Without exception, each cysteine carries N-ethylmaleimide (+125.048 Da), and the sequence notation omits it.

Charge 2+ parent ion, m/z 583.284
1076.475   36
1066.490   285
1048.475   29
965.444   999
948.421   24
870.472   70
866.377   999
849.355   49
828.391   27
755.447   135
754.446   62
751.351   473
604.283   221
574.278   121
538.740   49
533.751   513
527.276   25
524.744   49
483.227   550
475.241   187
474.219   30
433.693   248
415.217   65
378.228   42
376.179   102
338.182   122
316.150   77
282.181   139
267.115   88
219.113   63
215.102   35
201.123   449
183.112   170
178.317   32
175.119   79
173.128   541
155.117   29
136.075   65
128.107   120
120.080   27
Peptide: VTVDFEHYR 0.99
Modifications: none; Theoretical neutral mass: 1164.5564 Da; Explained intensity: 90%; Bond coverage: 8 of 8
Annotation: 866.38 is y6+, 965.44 is y7+, 483.23 is y7++, 173.13 is a2+, 533.75 is y8++, 751.35 is y5+, 201.12 is b2+, 1066.49 is y8+, 433.69 is y6++, 604.28 is y4+, 475.24 is y3+, 183.11 is b2-H2O+, 282.18 is b3-H2O+, 338.18 is y2+, 574.28 is precursor-H2O++, 376.18 is y5++, 175.12 is y1+, 316.15 is int TVD, 136.08 is imm. Y, 415.22 is b4+, 524.74 is y8-H2O++, 849.36 is y6-NH3+, 215.10 is int VD, 474.22 is y7-H2O++, 1048.48 is y8-H2O+, 120.08 is imm. F, 828.39 is b7+, 948.42 is y7-NH3+

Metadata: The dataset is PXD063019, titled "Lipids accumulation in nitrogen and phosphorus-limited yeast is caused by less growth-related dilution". The study's record names Yarrowia lipolytica and Rhodotorula toruloides. Sample details: strain: IFO0880; material: cells; method: label-free data-dependent acquisition, Orbitrap Fusion Lumos. The digestion used trypsin. Spectra were acquired by HCD fragmentation.